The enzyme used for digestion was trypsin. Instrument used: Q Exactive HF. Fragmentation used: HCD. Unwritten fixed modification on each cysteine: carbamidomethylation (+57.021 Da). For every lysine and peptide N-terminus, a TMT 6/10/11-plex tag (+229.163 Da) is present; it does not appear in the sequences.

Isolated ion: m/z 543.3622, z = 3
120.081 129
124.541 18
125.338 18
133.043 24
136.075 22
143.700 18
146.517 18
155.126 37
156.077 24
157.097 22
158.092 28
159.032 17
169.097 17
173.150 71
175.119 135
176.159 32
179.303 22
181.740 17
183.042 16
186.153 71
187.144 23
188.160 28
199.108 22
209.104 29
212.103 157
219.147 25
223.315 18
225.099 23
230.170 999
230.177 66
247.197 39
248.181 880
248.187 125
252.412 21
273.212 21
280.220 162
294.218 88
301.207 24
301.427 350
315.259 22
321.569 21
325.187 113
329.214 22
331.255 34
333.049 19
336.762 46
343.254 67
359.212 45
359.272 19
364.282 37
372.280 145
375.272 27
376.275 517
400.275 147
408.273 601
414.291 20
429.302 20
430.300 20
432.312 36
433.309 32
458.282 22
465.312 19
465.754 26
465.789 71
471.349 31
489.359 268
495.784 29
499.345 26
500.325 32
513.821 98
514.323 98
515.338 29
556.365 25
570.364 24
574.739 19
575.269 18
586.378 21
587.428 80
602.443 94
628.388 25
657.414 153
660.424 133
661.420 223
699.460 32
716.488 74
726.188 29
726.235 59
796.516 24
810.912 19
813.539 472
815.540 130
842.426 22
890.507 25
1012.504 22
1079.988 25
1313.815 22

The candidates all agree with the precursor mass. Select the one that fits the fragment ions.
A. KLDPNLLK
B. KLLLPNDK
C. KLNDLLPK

Option A: KLDPNLLK. Looking at matched b and y ions, we get 11 for A, 3 for B and 3 for C.

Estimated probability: 0.99
Fragment ions:
376.275: y1
489.359: y2
602.443: y3
716.488: y4
813.539: y5
587.428: b1
294.218: b1 2+
815.540: b3
408.273: b3 2+
513.821: b5 2+
570.364: b6 2+
471.349: y2-H2O
699.460: y4-NH3
796.516: y5-NH3
325.187: internal PNL
230.170: intact tag
514.323: b5 2+ isotope